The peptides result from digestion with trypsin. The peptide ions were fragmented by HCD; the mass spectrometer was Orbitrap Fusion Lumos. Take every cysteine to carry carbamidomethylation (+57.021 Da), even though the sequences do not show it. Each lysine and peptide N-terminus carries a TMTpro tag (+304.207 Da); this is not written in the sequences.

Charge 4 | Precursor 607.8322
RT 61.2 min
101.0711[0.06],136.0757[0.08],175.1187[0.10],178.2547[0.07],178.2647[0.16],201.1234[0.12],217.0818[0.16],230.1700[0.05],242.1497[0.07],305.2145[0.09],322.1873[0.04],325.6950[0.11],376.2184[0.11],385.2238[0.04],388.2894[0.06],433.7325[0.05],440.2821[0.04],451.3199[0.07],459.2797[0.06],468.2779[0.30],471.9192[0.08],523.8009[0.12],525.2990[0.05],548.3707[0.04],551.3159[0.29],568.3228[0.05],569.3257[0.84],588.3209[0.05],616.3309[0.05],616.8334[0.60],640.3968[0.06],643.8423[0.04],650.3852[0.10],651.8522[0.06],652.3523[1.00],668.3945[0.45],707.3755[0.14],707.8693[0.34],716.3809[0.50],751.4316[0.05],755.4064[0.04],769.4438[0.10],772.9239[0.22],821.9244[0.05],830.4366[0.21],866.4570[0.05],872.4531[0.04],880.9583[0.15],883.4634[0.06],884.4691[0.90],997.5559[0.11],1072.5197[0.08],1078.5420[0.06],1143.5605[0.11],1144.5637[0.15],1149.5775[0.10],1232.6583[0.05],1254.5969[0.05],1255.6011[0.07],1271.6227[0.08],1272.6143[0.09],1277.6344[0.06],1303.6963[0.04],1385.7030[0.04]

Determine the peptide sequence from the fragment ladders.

Given a precursor m/z of 607.8322 and a charge of 4+, the neutral mass equals 2427.300 Da.

y series from the C-terminal end, starting value H2O + H+ (19.018):
y1 175.1187: +156.1009 = R
y2 322.1873: +147.0686 = F
y ion 1232.6583: +910.4710 = an unassigned stretch
y ion 1303.6963: +71.0380 = A
From the last y ion to the intact peptide (MH+): 1124.61 = an unassigned stretch

Beginning at a proton (1.007), read the b ions from the N-terminus:
b1 468.2779: +467.2706 = Y with the terminal +304.21
b2 569.3257: +101.0478 = T
b3 668.3945: +99.0688 = V
b4 769.4438: +101.0493 = T
b5 884.4691: +115.0253 = D
b6 997.5559: +113.0868 = L/I

From b 997.5559, y 1303.6963 and the neutral mass: 128.06 = Q

These steps get as far as YTVTDLQA(910.4710 Da)FR, leaving the gaps open. L is written for L/I.

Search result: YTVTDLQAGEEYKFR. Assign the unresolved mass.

The gap of 910.4710 is GEEYK[+304.2071], calculated 910.472.
The whole peptide comes to 2427.293 Da, against 2427.300 measured.

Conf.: 0.99
Peaks accounted for: 101.0711 -> immonium Q | 136.0757 -> immonium Y | 175.1187 -> y(1) | 201.1234 -> int(TV) | 217.0818 -> int(TD) | 242.1497 -> int(LQ) | 305.2145 -> cleaved tag | 322.1873 -> y(2) | 440.2821 -> a(1) | 459.2797 -> y(4)²⁺ | 468.2779 -> b(1) | 523.8009 -> y(5)²⁺ | 551.3159 -> b(2)-H2O | 569.3257 -> b(2) | 588.3209 -> y(6)²⁺ | 616.8334 -> y(7)²⁺ | 640.3968 -> a(3) | 643.8423 -> y(8)-NH3²⁺ | 650.3852 -> b(3)-H2O | 652.3523 -> y(8)²⁺ | 668.3945 -> b(3) | 707.3755 -> y(9)-H2O²⁺ | 707.8693 -> y(9)-NH3²⁺ | 716.3809 -> y(9)²⁺ | 751.4316 -> b(4)-H2O | 769.4438 -> b(4) | 772.9239 -> y(10)²⁺ | 821.9244 -> y(11)-NH3²⁺ | 830.4366 -> y(11)²⁺ | 866.4570 -> b(5)-H2O | 872.4531 -> y(12)-NH3²⁺ | 880.9583 -> y(12)²⁺ | 884.4691 -> b(5) | 997.5559 -> b(6) | 1232.6583 -> y(7) | 1303.6963 -> y(8)